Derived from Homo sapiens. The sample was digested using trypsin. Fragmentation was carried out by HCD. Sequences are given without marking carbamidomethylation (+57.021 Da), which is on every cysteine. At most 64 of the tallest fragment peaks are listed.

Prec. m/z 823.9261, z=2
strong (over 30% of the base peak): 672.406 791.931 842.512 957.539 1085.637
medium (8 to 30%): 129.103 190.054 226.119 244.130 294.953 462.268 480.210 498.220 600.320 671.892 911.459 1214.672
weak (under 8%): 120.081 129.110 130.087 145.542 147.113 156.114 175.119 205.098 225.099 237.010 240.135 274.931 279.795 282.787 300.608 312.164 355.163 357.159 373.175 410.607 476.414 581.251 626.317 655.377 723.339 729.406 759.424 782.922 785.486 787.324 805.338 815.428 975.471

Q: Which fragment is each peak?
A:
y1+: 175.12
y4+: 462.27
y6+: 672.41
y7+: 785.49
y8+: 842.51
y9+: 957.54
y10+: 1085.64
y11+: 1214.67
y12++: 671.89
y13++: 729.41
b1+: 190.05
b6+: 805.34
y6-NH3+: 655.38
b4-CH4SO+: 498.22
b5-CH4SO+: 626.32
b6-H2O+: 787.32
parent-CH4SO++: 791.93
internal-DK: 244.13
internal-DKE-H2O: 355.16
internal-DKE: 373.18

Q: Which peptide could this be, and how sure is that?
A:
#1 (ac)-M(ox)DKEKDGIPISSLR (confidence 99%)

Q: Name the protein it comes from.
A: Cyclin-dependent kinase 10 (CDK10, Q15131), residues 72 to 85.

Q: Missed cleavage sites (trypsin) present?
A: The chain stayed uncut after K3 and K5, which makes 2.